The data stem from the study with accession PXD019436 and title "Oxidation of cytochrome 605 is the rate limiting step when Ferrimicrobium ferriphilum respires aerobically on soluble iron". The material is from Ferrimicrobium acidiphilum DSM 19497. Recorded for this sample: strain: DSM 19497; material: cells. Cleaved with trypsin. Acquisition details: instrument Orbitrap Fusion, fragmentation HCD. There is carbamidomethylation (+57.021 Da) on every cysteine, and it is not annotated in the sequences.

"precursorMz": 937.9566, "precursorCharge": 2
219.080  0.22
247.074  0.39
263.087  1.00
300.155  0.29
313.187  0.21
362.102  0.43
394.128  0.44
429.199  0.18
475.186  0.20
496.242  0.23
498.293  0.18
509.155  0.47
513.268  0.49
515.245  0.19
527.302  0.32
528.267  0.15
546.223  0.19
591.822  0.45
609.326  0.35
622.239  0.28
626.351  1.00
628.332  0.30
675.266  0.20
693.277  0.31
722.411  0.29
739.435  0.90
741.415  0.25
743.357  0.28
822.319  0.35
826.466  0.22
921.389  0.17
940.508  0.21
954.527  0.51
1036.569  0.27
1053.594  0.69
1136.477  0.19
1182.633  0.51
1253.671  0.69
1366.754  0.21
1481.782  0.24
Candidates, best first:
  QALAEIISQVEALDMDE - 99%
PTMs: none | Elemental formula: C79H131N19O31S | Precursor mass error: +0.4 ppm | Explained intensity: 83% | Bonds covered: 12 of 16 | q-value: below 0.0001 | From protein: Thioredoxin (trxC, A0A0D8FYM1) | Position in protein: 94-110 | Taxon: Ferrimicrobium acidiphilum | Measured neutral mass: 1873.899 Da | Specificity: one end was not made by the enzyme | Stretches of unproven order: Q1-L3, A4-E5, D16-E17
Explained peaks: 263.087 is y2 | 394.128 is y3 | 509.155 is y4 | 622.239 is y5 | 693.277 is y6 | 822.319 is y7 | 921.389 is y8 | 1136.477 is y10 | 313.187 is b3 | 513.268 is b5 | 626.351 is b6 | 739.435 is b7 | 826.466 is b8 | 954.527 is b9 | 1053.594 is b10 | 1182.633 is b11 | 1253.671 is b12 | 1366.754 is b13 | 1481.782 is b14 | 675.266 is y6-H2O | 496.242 is b5-NH3 | 609.326 is b6-NH3 | 722.411 is b7-NH3 | 1036.569 is b10-NH3 | 219.080 is internal DM-CO | 247.074 is internal DM | 300.155 is internal VEA | 362.102 is internal DMD | 429.199 is internal EALD | 475.186 is internal LDMD